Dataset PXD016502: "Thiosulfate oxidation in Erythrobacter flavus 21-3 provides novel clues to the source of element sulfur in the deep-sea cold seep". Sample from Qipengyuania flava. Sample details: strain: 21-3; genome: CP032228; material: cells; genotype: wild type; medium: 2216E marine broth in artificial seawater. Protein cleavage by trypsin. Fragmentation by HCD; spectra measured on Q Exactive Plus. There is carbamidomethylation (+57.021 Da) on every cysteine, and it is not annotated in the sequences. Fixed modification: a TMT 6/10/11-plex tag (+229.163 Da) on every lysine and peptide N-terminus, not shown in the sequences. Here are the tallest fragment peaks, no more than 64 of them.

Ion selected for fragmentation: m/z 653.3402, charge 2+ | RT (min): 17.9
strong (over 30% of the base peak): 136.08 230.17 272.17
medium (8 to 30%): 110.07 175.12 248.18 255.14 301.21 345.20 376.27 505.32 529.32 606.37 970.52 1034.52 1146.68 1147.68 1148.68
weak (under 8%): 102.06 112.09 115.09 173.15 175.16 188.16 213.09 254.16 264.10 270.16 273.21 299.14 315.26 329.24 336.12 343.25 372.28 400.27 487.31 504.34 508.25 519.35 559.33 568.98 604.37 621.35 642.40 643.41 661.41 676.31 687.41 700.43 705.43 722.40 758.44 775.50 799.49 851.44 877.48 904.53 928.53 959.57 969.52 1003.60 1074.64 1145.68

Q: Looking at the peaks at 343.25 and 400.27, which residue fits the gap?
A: It works out to 57.02, which fits glycine (G) (residue mass 57.02).

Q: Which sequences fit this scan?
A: IGFGM(ox)APDPR
Match confidence: highly likely, 90%

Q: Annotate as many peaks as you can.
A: [(112.09, "Imm-R-NH3"), (175.12, "y1"), (230.17, "tag ion"), (254.16, "y2-H2O"), (255.14, "y2-NH3"), (272.17, "y2"), (315.26, "a1"), (343.25, "b1"), (372.28, "a2"), (400.27, "b2"), (519.35, "a3"), (621.35, "precursor-CH4SO²⁺"), (687.41, "b5-CH4SO"), (758.44, "b6-CH4SO"), (970.52, "b8-CH4SO"), (1034.52, "b8")]

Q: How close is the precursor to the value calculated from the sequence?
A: The error is -7.0 ppm relative to the theoretical m/z of 653.3448.

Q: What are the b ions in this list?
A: b1, b2 and b8.

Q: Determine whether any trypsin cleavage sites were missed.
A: It has none.

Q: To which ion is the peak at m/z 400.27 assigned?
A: The signal at m/z 400.27 corresponds to b2, namely the first 2 residues (IG), charge 1+.